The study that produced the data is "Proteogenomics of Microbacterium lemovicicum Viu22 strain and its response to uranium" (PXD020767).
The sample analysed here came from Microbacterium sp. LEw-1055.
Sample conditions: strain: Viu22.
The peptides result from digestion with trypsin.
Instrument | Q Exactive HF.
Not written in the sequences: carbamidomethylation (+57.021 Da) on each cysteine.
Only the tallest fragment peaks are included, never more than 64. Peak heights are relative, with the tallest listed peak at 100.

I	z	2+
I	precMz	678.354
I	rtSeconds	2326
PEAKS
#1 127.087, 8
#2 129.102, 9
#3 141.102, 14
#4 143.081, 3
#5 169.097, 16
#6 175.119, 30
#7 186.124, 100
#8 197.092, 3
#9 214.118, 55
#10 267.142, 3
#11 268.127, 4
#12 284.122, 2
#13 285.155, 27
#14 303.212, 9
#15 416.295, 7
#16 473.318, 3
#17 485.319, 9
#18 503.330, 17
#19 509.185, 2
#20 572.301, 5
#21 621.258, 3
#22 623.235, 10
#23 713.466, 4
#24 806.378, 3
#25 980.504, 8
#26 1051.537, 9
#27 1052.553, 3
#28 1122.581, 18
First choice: unknown
Measured neutral mass: 1354.693 Da